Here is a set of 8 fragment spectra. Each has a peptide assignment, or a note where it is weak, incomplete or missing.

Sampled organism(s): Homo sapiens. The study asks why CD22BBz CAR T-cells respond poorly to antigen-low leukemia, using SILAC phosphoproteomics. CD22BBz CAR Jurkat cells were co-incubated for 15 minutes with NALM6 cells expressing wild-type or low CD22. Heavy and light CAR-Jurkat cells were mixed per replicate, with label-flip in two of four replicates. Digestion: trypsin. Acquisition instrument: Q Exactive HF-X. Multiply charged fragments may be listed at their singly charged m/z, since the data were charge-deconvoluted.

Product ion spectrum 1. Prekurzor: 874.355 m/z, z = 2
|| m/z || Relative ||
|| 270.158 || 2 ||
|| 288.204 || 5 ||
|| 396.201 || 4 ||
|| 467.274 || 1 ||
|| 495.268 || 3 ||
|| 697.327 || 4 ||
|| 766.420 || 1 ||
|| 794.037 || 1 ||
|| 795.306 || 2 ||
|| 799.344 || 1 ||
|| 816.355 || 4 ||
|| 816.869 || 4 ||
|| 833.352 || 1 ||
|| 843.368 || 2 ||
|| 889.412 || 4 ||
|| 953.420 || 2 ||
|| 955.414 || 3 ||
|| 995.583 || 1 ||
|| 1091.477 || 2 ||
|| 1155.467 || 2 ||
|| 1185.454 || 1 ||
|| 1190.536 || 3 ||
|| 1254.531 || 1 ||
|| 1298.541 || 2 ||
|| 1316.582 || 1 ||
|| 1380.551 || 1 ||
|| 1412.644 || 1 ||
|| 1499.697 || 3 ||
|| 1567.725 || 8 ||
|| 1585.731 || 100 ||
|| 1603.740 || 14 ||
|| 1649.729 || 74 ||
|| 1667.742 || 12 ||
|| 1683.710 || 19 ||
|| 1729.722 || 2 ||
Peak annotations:
y2 +LR	288.20
y7	953.42
y9 +SD	1155.47
y10 +V	1254.53
b2 +(ac)-AR	270.16
b7	795.31
y7-CH4SO	889.41
y9-CH4SO	1091.48
y10-CH4SO	1190.54
b4-H3PO4	396.20
b5-H3PO4	495.27
b7-H3PO4	697.33
b9-H3PO4	955.41
Top candidate: (ac)-ARGS(ph)VSDEEM(ox)MELR
Match confidence: 0.55
Competing matches: (ac)-ARGS(ph)VSDEEMM(ox)ELR 0.35
Too few site-determining ions to place the modification firmly.

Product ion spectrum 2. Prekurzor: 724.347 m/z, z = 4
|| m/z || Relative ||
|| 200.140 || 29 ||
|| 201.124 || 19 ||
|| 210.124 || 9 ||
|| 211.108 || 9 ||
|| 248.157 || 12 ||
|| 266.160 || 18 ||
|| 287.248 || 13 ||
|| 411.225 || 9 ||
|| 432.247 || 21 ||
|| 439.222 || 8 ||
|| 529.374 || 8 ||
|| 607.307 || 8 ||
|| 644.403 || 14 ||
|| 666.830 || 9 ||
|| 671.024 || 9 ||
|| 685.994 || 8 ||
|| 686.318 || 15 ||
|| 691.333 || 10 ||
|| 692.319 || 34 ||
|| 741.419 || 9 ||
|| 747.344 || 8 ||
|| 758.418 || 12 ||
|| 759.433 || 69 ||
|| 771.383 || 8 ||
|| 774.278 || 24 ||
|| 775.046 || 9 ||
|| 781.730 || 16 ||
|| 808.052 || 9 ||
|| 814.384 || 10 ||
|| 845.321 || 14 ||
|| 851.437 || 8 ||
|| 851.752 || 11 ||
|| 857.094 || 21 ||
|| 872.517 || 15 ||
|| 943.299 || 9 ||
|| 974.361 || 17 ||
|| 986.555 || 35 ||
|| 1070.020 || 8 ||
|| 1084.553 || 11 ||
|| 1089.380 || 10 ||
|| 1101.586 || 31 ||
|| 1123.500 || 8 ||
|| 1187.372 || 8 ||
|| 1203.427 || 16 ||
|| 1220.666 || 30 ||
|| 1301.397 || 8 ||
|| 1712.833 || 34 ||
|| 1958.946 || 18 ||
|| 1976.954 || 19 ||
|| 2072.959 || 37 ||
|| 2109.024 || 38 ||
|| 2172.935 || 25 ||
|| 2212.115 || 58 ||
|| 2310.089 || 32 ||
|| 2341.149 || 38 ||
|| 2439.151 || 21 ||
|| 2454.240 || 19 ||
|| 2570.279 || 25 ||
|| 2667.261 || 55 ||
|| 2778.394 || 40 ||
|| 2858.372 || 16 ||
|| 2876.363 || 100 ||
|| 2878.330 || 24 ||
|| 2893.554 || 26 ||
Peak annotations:
y2 +TK	248.16
y4 +PS	432.25
y10^2+	607.31
y18	2109.02
y20 +SN	2310.09
y21 +E	2439.15
y23 +DL	2667.26
b2-H2O	210.12
b2-NH3	211.11
b4-NH3	439.22
a2	200.14
Top candidate: QVDLESNPQNRSPESRPSVVY(ph)PSTK
Match confidence: 0.70
Competing matches: QVDLESNPQNRS(ph)PESRPSVVYPSTK 0.15
Too few site-determining ions to place the modification firmly.

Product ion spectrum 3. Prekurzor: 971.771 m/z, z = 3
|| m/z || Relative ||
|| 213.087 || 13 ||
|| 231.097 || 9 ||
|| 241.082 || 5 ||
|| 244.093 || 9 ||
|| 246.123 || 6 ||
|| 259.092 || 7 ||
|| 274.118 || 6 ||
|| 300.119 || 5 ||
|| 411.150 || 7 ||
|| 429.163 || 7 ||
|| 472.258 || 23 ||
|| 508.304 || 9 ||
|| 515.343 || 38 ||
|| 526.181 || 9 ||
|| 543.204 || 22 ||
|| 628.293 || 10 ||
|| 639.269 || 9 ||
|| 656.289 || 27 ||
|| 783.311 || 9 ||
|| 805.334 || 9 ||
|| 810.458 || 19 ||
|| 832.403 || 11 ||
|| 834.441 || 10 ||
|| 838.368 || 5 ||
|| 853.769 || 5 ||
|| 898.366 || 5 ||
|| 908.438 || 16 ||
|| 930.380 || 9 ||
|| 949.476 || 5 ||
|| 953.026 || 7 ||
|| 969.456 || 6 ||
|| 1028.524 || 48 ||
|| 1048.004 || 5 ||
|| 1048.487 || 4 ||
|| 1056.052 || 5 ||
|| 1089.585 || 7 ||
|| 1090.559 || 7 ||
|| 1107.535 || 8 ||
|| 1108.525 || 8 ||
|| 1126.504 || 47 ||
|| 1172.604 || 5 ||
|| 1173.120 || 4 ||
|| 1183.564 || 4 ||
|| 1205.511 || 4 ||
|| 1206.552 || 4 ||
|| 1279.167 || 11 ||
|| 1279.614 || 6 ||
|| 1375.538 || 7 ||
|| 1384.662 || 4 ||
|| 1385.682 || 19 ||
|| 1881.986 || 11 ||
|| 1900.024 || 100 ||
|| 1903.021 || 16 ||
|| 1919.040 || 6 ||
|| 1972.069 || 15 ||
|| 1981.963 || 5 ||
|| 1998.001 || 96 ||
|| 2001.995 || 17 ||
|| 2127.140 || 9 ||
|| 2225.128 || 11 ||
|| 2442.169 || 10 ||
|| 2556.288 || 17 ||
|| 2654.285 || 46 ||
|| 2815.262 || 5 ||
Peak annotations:
y4	472.26
y7 +SGS(ph)	783.31
y8 +F	930.38
y10 +PV	1126.50
b2 +SW	274.12
y8-H3PO4	832.40
y10-H3PO4	1028.52
a2	246.12
Top candidate: SWSEESLKPSDNEQGLPVFSGS(ph)PPMK
Match confidence: 0.50
Competing matches: SWSEESLKPSDNEQGLPVFS(ph)GSPPMK 0.05
Too few site-determining ions to place the modification firmly.

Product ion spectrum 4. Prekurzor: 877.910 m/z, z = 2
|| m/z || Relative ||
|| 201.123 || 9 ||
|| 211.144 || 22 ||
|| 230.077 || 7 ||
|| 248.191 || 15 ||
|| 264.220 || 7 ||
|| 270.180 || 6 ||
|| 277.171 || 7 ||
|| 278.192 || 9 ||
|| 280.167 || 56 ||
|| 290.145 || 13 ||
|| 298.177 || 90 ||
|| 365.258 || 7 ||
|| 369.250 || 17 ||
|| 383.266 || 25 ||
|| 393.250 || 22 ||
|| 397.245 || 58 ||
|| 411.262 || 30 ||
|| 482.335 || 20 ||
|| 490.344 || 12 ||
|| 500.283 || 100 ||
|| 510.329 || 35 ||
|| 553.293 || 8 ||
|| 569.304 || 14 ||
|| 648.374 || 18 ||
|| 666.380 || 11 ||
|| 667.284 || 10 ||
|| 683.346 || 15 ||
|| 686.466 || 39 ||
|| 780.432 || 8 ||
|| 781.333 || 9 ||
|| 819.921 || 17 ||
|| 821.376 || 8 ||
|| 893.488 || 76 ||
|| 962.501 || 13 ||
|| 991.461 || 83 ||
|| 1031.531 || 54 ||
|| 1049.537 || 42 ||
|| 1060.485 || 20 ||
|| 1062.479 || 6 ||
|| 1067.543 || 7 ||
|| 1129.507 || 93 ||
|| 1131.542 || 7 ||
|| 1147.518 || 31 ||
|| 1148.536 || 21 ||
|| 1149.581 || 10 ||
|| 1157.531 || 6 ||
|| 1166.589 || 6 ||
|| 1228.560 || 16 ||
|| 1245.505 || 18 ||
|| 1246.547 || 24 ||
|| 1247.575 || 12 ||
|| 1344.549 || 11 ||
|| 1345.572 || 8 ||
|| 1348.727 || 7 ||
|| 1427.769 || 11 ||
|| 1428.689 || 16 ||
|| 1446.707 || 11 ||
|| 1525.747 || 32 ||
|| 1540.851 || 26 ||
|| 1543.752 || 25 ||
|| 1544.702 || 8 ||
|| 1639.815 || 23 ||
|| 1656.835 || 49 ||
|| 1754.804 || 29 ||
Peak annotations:
y2 +DR	290.15
y4 +PL	500.28
y5 +S(ph)	667.28
y6 +N	781.33
y8 +PL	991.46
y10 +SS(ph)	1245.51
y11 +V	1344.55
y13 +SI	1544.70
y14^2+ +P	821.38
b2 +IP	211.14
b3 +S	298.18
b4 +I	411.26
b5 +V	510.33
y5-H3PO4	569.30
y6-H3PO4	683.35
y8-H3PO4	893.49
y9-H3PO4	1060.49
y10-H3PO4	1147.52
y13-H3PO4	1446.71
y14-H3PO4	1543.75
b3-H2O	280.17
b4-H2O	393.25
b7-H3PO4	666.38
a3	270.18
a4	383.27
a5	482.34
precursor	1754.80
int SI	201.12
int PSIV	397.25
Top candidate: IPSIVSS(ph)PLNS(ph)PLDR
Match confidence: 0.95

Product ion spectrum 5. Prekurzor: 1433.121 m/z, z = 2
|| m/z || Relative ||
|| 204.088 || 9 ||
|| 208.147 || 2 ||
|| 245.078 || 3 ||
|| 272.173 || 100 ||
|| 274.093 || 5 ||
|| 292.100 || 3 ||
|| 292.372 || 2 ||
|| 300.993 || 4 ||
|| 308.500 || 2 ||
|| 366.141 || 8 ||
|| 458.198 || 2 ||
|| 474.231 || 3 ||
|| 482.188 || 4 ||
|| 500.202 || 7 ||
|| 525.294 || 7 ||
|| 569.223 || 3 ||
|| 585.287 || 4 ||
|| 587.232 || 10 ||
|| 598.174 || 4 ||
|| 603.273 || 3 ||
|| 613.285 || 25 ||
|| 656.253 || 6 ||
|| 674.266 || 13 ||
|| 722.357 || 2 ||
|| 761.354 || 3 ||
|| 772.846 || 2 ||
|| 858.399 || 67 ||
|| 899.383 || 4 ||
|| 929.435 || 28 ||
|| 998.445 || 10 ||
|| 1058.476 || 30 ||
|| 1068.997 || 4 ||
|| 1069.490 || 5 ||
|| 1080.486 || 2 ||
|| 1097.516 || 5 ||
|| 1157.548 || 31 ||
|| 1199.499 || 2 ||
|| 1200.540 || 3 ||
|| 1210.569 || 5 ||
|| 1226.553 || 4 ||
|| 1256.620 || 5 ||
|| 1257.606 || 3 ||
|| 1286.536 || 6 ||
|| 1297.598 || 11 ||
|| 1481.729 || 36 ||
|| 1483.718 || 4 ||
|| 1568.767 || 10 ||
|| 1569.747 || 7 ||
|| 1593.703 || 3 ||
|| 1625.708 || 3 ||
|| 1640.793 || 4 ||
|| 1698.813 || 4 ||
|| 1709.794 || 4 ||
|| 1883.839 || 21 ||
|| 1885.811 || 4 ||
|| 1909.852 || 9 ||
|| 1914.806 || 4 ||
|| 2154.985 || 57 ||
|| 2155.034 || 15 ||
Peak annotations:
y2 +PR	272.17
y4 +SD	474.23
y5 +E	603.27
y7 +GT	761.35
y8 +P	858.40
y9 +A	929.44
y10 +E	1058.48
y11 +V	1157.55
y12 +V	1256.62
y14 +PQ	1481.73
y15 +S	1568.77
y21	2154.99
b5	598.17
y21-H2O^2+	1069.00
y21-NH3^2+	1069.49
y24-H3PO4^2+	1226.55
b5-H3PO4	500.20
b6-H3PO4	613.29
b12-H3PO4	1199.50
b13-H3PO4	1286.54
b17-H3PO4	1709.79
b19-H3PO4	1909.85
int PGSSEE	587.23
Top candidate: LSDS(ph)DIPGSSEESPQVVEAPGTESDPR
Match confidence: 0.60
Competing matches: LS(ph)DSDIPGSSEESPQVVEAPGTESDPR 0.35
Too few site-determining ions to place the modification firmly.

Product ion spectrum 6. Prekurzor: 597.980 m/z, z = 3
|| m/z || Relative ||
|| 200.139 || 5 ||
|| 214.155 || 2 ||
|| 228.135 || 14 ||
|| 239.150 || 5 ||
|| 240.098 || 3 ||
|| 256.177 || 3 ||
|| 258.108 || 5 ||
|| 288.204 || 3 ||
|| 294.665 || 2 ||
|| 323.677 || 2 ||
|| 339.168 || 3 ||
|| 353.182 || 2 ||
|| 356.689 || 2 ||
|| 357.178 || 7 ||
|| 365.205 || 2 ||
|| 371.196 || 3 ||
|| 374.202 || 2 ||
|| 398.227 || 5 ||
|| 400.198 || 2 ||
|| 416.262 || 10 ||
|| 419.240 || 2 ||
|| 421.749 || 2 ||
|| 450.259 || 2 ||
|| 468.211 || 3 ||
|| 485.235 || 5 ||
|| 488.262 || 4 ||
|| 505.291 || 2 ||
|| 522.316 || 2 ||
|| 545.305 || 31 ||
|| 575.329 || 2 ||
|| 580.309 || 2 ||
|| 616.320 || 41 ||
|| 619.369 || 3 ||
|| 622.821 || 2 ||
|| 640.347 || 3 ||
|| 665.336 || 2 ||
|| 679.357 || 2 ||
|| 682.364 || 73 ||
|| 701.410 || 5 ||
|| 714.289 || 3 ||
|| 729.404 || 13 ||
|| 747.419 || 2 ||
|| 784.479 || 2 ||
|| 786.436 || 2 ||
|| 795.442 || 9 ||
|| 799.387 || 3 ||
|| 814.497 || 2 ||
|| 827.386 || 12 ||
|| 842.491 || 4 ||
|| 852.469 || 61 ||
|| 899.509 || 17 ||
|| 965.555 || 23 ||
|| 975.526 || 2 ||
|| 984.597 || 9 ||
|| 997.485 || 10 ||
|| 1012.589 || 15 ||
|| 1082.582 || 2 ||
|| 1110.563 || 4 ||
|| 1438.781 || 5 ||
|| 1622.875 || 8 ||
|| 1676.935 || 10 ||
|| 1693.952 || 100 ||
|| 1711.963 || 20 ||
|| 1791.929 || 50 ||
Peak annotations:
y2 +LR	288.20
y3 +Q	416.26
y4 +E	545.31
y5 +H	682.36
y6 +L	795.44
y6^2+	398.23
y7 +G	852.47
y8 +L	965.56
b2 +VR	256.18
b3 +Y	419.24
b5 +S(ph)Q	714.29
b6 +L	827.39
b8 +LG	997.49
b9 +L	1110.56
y5-NH3	665.34
y12-H3PO4	1438.78
b2-NH3	239.15
b4-H3PO4	488.26
b5-H3PO4	616.32
b6-H3PO4	729.40
b6-H3PO4^2+	365.21
b7-H3PO4	842.49
b7-H3PO4^2+	421.75
b8-H3PO4	899.51
b8-H3PO4^2+	450.26
b9-H3PO4	1012.59
b10-H3PO4^2+	575.33
a6	799.39
a9	1082.58
precursor	1791.93
int EQ-H2O	240.10
int EQ	258.11
int EQL-H2O	353.18
int EQL	371.20
Top candidate: VRYS(ph)QLLGLHEQLR
Match confidence: 0.99

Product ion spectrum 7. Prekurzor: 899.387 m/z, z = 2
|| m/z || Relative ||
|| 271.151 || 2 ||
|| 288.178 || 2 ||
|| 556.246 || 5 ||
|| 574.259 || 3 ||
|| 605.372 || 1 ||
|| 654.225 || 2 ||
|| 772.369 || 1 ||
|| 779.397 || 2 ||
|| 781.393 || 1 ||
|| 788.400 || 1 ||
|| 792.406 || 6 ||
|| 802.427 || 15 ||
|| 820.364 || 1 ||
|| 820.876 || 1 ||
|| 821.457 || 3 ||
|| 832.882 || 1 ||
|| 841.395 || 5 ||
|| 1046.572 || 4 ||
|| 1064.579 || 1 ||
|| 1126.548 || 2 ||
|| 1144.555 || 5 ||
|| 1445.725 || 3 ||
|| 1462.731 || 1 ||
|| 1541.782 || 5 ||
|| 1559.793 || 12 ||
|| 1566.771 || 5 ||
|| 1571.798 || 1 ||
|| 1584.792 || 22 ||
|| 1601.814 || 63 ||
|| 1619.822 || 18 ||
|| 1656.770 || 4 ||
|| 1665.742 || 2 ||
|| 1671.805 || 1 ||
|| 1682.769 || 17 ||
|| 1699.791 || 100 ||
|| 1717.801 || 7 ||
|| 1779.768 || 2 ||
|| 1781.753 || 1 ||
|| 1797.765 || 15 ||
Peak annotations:
y7	821.46
y9 +S(ph)R	1144.56
b2 +RN	271.15
b5 +S(ph)TD	654.23
y9-H3PO4	1046.57
y9-H2O	1126.55
b5-H3PO4	556.25
precursor	1797.77
Top candidate: RNS(ph)TDS(ph)RPVSVTYR
Match confidence: 0.40
Competing matches: RNST(ph)DS(ph)RPVSVTYR 0.10; RNS(ph)TDSRPVS(ph)VTYR 0.05
Too few site-determining ions to place the modification firmly.

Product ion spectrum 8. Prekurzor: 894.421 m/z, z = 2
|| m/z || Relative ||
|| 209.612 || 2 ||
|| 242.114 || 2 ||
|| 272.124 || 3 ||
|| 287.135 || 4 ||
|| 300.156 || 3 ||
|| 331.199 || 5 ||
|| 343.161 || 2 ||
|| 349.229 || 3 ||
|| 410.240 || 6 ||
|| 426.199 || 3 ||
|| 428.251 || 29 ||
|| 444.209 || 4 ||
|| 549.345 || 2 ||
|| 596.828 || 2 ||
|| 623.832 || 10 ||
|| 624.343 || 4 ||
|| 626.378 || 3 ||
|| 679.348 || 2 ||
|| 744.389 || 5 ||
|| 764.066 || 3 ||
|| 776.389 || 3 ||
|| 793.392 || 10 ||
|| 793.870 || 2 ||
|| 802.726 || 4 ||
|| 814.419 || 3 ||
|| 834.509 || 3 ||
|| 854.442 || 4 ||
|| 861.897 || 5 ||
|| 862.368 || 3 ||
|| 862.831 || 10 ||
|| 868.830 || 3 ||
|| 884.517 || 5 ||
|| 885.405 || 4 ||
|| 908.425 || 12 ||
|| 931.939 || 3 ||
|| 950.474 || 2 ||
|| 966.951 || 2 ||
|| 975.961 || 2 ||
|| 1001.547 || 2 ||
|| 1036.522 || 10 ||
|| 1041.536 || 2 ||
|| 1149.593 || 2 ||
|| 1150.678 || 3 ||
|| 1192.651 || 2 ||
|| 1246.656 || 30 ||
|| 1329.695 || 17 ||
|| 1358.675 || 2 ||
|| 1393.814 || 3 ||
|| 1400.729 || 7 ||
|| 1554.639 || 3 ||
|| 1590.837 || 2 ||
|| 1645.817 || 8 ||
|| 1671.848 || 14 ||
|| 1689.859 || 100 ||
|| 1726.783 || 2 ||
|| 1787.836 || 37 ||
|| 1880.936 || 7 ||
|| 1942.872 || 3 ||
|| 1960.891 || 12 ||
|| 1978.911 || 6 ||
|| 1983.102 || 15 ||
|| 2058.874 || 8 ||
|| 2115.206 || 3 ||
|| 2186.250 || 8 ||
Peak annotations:
y5	679.35
y6 +N	793.39
y7 +D	908.43
y8 +K	1036.52
y9 +L	1149.59
y10 +P	1246.66
y10^2+	623.83
y11-H3PO4	1329.70
y12-H3PO4	1400.73
y13-H3PO4^2+	744.39
b3-H2O	272.12
b4-H2O	343.16
b5-H3PO4	444.21
precursor-H2O^2+	885.41
precursor	1787.84
Top candidate: TTSAT(ph)PLKDNTQQFR
Match confidence: 0.98